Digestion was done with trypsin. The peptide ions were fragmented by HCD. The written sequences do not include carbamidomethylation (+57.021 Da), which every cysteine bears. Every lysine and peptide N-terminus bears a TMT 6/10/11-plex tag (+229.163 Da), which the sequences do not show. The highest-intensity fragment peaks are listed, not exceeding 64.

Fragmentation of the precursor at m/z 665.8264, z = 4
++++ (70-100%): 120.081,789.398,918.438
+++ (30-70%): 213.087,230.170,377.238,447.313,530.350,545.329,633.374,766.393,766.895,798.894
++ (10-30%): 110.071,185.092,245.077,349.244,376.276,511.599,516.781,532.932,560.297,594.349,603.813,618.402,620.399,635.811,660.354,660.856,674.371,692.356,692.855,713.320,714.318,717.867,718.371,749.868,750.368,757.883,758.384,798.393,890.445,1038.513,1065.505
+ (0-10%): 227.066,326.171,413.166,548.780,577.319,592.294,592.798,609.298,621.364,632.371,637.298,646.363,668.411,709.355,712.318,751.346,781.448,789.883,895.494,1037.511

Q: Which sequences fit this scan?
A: FPAEDEFPDLSSHNNHM[Oxidation]AK (99%)

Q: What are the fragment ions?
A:
- 376.276: y1
- 447.313: y2
- 594.349: y3
- 548.780: y7++
- 592.294: y8++
- 635.811: y9++
- 692.356: y10++
- 749.868: y11++
- 798.393: y12++
- 377.238: b1
- 545.329: b3
- 674.371: b4
- 789.398: b5
- 918.438: b6
- 1065.505: b7
- 530.350: y3-CH4SO
- 577.319: y3-NH3
- 781.448: y5-CH4SO
- 895.494: y6-CH4SO
- 516.781: y7-CH4SO++
- 560.297: y8-CH4SO++
- 603.813: y9-CH4SO++
- 660.354: y10-CH4SO++
- 717.867: y11-CH4SO++
- 766.393: y12-CH4SO++
- 789.883: y12-NH3++
- 349.244: a1
- 890.445: a6
- 1037.511: a7
- 185.092: internal PD-CO
- 213.087: internal PD
- 227.066: internal ED-H2O
- 245.077: internal ED
- 326.171: internal PDL
- 413.166: internal PAED
- 637.298: internal PDLSSH
- 110.071: imm(H)
- 120.081: imm(F)
- 230.170: intact tag
- 592.798: y8++ iso1
- 660.856: y10-CH4SO++ iso1
- 692.855: y10++ iso1
- 718.371: y11-CH4SO++ iso1
- 750.368: y11++ iso1
- 766.895: y12-CH4SO++ iso1
- 798.894: y12++ iso1
- 1038.513: a7 iso1

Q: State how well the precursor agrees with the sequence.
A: Calculated m/z: 665.8258; error: +0.8 ppm.

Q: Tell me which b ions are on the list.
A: b1, b3, b4, b5, b6 and b7.